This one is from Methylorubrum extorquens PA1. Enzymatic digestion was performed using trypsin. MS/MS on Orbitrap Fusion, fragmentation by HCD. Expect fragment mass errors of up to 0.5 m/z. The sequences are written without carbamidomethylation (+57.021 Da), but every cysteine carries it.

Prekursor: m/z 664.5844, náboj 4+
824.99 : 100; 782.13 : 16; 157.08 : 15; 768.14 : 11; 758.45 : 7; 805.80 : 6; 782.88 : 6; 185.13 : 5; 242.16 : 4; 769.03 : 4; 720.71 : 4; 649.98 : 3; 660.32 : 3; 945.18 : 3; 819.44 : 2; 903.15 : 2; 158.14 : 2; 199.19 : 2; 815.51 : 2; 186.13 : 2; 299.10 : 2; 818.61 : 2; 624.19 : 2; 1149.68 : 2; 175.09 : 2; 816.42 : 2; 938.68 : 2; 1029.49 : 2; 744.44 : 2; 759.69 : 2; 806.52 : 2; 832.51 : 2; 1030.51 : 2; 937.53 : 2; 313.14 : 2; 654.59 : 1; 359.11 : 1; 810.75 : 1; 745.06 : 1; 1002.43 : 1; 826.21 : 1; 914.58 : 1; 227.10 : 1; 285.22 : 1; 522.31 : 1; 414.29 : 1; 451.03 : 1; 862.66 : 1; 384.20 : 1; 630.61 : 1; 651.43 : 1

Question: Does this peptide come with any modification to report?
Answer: Modifications to report: none.

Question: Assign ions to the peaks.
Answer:
mz,ion
157.08,a_2 or y_1-H2O
185.13,b_2
242.16,b_3
660.32,precursor-H2O^4
720.71,y_18^3
768.14,y_13^2
782.13,y_20^3
903.15,b_17^2
945.18,y_16^2

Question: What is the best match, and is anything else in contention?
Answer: ALGAAIRNPQEPGRDEEVTEAFER (0.99)